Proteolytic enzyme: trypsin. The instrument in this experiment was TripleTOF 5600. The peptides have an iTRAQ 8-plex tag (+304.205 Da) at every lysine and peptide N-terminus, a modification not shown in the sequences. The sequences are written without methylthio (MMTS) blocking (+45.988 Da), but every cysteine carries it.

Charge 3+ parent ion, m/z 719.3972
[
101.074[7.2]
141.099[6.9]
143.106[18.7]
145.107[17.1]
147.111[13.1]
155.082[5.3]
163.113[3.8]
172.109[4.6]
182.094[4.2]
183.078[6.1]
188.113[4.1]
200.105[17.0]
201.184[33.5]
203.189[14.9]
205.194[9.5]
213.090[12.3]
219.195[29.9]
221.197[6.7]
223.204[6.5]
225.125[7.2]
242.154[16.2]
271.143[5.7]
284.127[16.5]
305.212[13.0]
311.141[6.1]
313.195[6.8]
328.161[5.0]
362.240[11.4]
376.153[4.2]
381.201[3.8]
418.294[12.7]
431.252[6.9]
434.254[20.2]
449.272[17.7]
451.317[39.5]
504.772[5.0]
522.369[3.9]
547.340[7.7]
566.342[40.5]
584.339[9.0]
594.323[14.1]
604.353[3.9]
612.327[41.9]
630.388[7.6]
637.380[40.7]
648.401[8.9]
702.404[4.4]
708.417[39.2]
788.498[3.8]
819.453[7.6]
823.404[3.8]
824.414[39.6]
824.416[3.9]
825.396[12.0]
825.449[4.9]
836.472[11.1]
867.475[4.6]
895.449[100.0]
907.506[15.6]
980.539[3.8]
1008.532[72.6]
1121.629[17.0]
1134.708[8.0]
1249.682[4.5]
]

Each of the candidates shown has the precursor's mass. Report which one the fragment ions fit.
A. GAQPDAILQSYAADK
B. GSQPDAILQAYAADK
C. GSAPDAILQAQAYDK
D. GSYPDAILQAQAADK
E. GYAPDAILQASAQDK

Answer D: GSYPDAILQAQAADK. Looking at matched b and y ions, we get 5 for A, 6 for B, 4 for C, 14 for D and 3 for E.

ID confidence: high, 99%
Ion assignments: int. QA-28 172.109 | int. QA 200.105 | cleaved tag 305.212 | int. QAQ 328.161 | b1 362.240 | int. YPD 376.153 | b2-18 431.252 | b2 449.272 | y1 451.317 | y2 566.342 | a3 584.339 | b3-18 594.323 | b3 612.327 | y3 637.380 | y4 708.417 | y5-17 819.453 | b5 824.414 | y5 836.472 | b6 895.449 | y6 907.506 | a7 980.539 | b7 1008.532 | b8 1121.629 | b9 1249.682